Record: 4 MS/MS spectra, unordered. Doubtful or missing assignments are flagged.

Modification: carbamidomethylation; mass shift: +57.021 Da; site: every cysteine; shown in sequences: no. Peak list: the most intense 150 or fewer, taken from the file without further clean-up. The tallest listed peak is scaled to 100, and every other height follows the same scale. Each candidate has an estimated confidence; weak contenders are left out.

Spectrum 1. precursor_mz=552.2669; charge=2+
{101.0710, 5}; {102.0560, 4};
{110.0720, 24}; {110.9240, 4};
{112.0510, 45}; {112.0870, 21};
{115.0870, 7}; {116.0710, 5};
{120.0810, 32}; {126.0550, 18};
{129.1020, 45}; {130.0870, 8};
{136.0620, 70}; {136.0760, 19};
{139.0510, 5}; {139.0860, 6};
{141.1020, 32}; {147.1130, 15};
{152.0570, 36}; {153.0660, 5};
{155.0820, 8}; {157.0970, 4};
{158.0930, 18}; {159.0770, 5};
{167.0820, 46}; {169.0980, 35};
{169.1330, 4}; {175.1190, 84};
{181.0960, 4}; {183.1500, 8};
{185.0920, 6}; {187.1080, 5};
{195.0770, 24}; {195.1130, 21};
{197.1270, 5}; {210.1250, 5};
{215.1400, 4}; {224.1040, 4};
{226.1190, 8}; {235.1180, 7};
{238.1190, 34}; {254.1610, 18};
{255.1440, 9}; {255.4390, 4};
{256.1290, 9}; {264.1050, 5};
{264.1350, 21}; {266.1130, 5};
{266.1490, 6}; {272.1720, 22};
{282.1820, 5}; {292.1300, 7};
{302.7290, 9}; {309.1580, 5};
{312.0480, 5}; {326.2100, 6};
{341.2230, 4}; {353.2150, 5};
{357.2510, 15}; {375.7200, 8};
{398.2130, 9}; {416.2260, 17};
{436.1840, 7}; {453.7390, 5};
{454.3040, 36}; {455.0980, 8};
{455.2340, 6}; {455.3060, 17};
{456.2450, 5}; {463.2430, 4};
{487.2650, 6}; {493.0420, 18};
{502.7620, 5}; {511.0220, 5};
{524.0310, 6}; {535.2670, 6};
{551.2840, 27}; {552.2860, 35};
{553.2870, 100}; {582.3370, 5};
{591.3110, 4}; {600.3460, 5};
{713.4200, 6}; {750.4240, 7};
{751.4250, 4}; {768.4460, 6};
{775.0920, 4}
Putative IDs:
1. APS[+79.9663]PALAPGSR (secure, 99%)
Molecular formula: C44H75N14O17P | Share of listed intensity explained: 24% | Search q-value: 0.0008 | Protein's organism: Neurospora crassa | Neutral mass: 1102.519 Da | Order not fixed by the main ion series: A1-P2, P4-A5, P8-S10
Ion assignments: 175.1190 (y1+) | 169.0980 (b2+) | 238.1190 (b3-H3PO4+) | 141.1020 (a2+) | 112.0870 (R-NH3 immonium) | 158.0930 (y1-NH3+) | 416.2260 (y4+) | 398.2130 (y4-H2O+) | 226.1190 (internal APG) | 375.7200 (y8-H2O++) | 750.4240 (y8-H2O+) | 768.4460 (y8+) | 487.2650 (y5+) | 282.1820 (internal PAL) | 600.3460 (y6+) | 582.3370 (y6-H2O+) | 751.4250 (y8-H2O+ isotope)

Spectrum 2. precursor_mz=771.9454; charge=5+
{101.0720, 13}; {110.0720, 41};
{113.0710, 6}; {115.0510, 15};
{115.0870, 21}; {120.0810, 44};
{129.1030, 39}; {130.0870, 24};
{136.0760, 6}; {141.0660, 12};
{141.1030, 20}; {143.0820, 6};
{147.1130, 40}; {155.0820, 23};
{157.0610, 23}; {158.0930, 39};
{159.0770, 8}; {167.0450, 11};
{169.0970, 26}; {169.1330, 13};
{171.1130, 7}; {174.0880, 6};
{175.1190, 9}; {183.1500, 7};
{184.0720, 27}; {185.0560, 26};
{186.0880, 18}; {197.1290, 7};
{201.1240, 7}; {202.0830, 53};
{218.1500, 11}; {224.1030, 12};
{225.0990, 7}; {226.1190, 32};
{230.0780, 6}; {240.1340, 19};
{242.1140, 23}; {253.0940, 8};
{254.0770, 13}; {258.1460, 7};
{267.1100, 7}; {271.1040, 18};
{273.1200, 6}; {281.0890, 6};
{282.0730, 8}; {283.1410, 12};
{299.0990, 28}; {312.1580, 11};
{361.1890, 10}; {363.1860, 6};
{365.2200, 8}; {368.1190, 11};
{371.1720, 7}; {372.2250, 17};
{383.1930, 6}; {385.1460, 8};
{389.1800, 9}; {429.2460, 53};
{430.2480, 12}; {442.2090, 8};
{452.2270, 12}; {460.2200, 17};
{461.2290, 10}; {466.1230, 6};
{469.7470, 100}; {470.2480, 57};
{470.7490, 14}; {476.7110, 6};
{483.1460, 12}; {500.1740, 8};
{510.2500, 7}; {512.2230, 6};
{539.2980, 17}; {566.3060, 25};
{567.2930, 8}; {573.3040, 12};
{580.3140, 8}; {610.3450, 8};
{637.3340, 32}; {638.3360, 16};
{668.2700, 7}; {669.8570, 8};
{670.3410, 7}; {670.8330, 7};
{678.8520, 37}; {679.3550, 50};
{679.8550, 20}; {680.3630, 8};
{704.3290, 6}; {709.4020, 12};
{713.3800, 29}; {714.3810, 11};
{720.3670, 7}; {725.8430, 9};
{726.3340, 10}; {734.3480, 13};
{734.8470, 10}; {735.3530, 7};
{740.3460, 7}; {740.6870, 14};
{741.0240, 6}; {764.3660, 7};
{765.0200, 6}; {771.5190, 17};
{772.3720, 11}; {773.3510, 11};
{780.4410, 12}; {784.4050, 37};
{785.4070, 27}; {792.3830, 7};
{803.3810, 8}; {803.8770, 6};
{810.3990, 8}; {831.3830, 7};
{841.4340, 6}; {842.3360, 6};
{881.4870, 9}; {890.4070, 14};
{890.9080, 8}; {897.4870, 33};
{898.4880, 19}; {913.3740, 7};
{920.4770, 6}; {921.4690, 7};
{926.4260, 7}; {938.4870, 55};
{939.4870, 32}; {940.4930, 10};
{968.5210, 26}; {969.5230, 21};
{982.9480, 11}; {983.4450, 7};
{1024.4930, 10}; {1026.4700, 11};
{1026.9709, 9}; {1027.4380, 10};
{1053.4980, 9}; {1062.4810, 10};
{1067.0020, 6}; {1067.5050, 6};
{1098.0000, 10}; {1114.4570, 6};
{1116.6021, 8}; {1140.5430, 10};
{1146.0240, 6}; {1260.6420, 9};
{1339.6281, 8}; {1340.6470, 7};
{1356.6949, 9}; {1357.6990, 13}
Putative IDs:
1. SNS[+79.9663]NDSTGIARPVDAPAASNASSHEAQSDPQFHGPQK (outside chance, 35%)
2. SNSNDS[+79.9663]TGIARPVDAPAASNASSHEAQSDPQFHGPQK (outside chance, 35%)
3. SNSNDST[+79.9663]GIARPVDAPAASNASSHEAQSDPQFHGPQK (outside chance, 25%)
Protein's organism: Neurospora crassa | Neutral mass: 3854.691 Da
Ion assignments, taking the likeliest candidate: 469.7470 (y8++) | 470.2480 (y8++ isotope) | 938.4870 (y8+) | 202.0830 (b2+) | 429.2460 (y4+) | 120.0810 (F immonium) | 110.0720 (H immonium) | 147.1130 (y1+) | 129.1030 (y1-H2O+) | 939.4870 (y8+ isotope) | 713.3800 (y6+) | 184.0720 (b2-H2O+) | 185.0560 (b2-NH3+) | 566.3060 (y5+) | 130.0870 (y1-NH3+) | 240.1340 (internal APA) | 271.1040 (b3-H3PO4+) | 372.2250 (y3+) | 470.7490 (y8++ 2nd isotope) | 890.4070 (y16++) | 101.0720 (Q immonium) | 734.3480 (b15-H3PO4++) | 430.2480 (y4+ isotope) | 283.1410 (internal GPQ) | 982.9480 (y18++) | 714.3810 (y6+ isotope) | 312.1580 (internal PVD) | 1026.4700 (y19++) | 940.4930 (y8+ 2nd isotope) | 1140.5430 (y10+) | 726.3340 (y13-NH3++) | 461.2290 (y8-NH3++) | 734.8470 (b15-H3PO4++ isotope) | 1026.9709 (y19++ isotope) | 725.8430 (y13-H2O++) | 803.3810 (y14++) | 890.9080 (y16++ isotope) | 385.1460 (b4-H3PO4+) | 500.1740 (b5-H3PO4+) | 921.4690 (y8-NH3+) | 510.2500 (internal PQFH) | 258.1460 (y2-NH3+) | 983.4450 (y18++ isotope) | 735.3530 (b15-H3PO4++ 2nd isotope) | 383.1930 (internal PVDA) | 1146.0240 (y22++) | 273.1200 (internal ASN) | 841.4340 (y7+) | 803.8770 (y14++ isotope) | 174.0880 (a2+)

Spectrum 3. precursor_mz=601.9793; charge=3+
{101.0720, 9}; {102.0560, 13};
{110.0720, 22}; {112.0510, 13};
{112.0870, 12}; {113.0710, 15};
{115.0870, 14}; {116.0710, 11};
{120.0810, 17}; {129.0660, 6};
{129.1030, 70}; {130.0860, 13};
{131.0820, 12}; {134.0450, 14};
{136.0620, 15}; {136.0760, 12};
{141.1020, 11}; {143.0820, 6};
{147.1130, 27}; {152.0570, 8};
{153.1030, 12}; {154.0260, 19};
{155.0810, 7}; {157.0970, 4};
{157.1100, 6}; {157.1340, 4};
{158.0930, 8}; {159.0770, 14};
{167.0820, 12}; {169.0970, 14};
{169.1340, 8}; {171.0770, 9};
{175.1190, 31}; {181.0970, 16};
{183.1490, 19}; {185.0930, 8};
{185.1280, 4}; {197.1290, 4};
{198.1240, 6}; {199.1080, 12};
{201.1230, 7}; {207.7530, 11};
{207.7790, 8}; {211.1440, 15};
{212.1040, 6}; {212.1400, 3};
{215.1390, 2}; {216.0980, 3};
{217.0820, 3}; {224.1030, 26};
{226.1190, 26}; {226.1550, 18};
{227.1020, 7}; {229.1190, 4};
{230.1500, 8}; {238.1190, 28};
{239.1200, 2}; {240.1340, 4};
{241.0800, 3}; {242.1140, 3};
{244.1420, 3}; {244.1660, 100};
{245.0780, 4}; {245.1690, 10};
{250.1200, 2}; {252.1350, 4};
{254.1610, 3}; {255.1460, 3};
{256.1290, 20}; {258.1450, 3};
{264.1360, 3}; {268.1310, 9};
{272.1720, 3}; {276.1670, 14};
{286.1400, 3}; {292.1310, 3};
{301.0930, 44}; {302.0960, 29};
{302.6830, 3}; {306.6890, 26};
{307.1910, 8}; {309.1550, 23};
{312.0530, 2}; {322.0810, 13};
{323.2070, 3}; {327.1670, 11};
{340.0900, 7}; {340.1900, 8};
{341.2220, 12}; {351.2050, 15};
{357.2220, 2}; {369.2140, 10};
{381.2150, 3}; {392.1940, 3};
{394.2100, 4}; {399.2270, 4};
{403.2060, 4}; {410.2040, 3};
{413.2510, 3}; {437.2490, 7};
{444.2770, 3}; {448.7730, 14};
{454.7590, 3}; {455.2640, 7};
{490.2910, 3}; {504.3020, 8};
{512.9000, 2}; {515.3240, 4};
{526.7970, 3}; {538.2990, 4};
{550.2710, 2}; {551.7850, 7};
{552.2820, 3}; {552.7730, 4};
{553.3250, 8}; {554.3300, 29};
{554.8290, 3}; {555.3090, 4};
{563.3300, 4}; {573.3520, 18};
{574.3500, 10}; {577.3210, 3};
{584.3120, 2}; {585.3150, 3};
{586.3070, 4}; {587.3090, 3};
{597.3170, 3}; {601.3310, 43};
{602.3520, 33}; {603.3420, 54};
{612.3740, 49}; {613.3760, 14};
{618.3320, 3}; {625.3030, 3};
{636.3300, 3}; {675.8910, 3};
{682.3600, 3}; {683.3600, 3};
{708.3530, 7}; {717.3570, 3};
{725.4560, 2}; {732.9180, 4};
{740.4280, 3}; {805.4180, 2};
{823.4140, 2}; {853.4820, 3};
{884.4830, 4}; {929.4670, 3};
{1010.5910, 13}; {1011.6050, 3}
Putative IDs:
1. AST[+79.9663]PQTKPSTLPASIPK (favoured, 80%)
2. AS[+79.9663]TPQTKPSTLPASIPK (outside chance, 5%)
Protein's organism: Neurospora crassa | Neutral mass: 1802.916 Da
Ion assignments, taking the likeliest candidate: 244.1660 (y2+) | 129.1030 (y1-H2O+) | 612.3740 (y6+) | 238.1190 (internal PAS-H2O) | 147.1130 (y1+) | 306.6890 (y6++) | 309.1550 (internal PQT-H2O) | 256.1290 (internal PAS) | 226.1550 (y2-H2O+) | 159.0770 (b2+) | 613.3760 (y6+ isotope) | 130.0860 (y1-NH3+) | 322.0810 (b3-H2O+) | 1010.5910 (y10+) | 131.0820 (a2+) | 327.1670 (internal PQT) | 369.2140 (internal LPAS) | 245.1690 (y2+ isotope) | 101.0720 (Q immonium) | 268.1310 (internal PST-H2O) | 307.1910 (y6++ isotope) | 340.0900 (b3+) | 455.2640 (internal PQTK) | 399.2270 (internal PSTL) | 515.3240 (y5+) | 732.9180 (y14++) | 444.2770 (y4+) | 242.1140 (b3-H3PO4+) | 675.8910 (y13-NH3++) | 286.1400 (internal PST) | 725.4560 (y7+) | 239.1200 (internal PAS-H2O isotope)

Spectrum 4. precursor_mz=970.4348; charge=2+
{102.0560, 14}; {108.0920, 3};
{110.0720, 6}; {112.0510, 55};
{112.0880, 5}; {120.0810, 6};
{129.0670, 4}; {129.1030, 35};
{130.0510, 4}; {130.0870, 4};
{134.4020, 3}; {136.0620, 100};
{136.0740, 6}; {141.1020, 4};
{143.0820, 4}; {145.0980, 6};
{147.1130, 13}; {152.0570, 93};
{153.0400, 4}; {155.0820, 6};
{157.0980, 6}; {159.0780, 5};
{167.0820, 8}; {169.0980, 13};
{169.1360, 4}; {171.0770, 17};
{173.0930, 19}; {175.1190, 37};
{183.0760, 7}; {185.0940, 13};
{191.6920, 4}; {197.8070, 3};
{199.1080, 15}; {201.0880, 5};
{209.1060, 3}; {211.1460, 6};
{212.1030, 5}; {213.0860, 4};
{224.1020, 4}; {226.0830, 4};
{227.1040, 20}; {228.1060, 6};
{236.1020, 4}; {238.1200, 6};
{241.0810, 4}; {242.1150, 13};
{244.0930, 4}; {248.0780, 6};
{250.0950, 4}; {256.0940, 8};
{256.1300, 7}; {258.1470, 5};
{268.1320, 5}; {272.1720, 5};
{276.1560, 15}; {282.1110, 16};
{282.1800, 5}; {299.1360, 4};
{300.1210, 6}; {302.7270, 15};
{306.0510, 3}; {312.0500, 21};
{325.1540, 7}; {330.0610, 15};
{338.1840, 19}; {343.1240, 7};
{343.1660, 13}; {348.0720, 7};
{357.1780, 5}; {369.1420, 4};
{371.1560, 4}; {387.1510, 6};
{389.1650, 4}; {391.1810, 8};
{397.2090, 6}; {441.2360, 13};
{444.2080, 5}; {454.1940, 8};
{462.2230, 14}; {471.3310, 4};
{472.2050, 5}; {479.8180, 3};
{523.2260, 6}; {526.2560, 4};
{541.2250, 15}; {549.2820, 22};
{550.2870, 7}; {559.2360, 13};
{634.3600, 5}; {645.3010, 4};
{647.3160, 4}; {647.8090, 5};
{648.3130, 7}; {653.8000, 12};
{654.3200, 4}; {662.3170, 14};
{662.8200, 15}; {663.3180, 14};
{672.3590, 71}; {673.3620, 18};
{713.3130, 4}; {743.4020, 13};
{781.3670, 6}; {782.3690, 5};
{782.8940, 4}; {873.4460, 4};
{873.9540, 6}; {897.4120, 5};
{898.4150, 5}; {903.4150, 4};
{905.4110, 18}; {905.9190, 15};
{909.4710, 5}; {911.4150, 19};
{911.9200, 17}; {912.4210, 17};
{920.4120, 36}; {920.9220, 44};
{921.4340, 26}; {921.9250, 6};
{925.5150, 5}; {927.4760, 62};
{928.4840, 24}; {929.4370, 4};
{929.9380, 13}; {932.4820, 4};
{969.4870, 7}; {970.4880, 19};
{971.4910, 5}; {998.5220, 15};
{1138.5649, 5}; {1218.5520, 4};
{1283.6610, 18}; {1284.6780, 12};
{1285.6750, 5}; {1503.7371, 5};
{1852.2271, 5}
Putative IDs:
1. TASTES[+79.9663]PSTAPSAPLADEK (favoured, 80%)
2. TAS[+79.9663]TESPSTAPSAPLADEK (outside chance, 15%)
3. TAST[+79.9663]ESPSTAPSAPLADEK (outside chance, 5%)
Protein's organism: Neurospora crassa | Neutral mass: 1938.855 Da
Ion assignments, taking the likeliest candidate: 672.3590 (y6+) | 927.4760 (y9+) | 129.1030 (y1-H2O+) | 928.4840 (y9+ isotope) | 173.0930 (b2+) | 911.4150 (y18-NH3++) | 673.3620 (y6+ isotope) | 1283.6610 (y13+) | 911.9200 (y18-NH3++ isotope) | 912.4210 (y18-NH3++ 2nd isotope) | 998.5220 (y10+) | 276.1560 (y2+) | 462.2230 (y4+) | 102.0560 (E immonium) | 343.1660 (b4-H2O+) | 147.1130 (y1+) | 559.2360 (b6-H3PO4+) | 242.1150 (b3-H2O+) | 743.4020 (y7+) | 391.1810 (y3+) | 256.1300 (internal APS) | 397.2090 (internal PLAD) | 238.1200 (internal APS-H2O) | 155.0820 (b2-H2O+) | 145.0980 (a2+) | 357.1780 (internal PSTA) | 258.1470 (y2-H2O+) | 909.4710 (y9-H2O+) | 444.2080 (y4-H2O+) | 282.1800 (internal APL) | 472.2050 (b5-H2O+) | 526.2560 (internal PLADE) | 130.0870 (y1-NH3+)

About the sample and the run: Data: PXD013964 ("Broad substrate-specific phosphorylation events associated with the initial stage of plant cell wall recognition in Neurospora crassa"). Species: Neurospora crassa. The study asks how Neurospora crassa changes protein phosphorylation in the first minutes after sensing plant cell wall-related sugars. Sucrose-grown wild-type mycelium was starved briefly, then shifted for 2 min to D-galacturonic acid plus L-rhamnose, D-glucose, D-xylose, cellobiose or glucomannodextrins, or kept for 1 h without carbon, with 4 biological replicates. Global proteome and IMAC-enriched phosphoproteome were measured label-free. Proteolytic enzyme: trypsin. Acquisition was done on Q Exactive.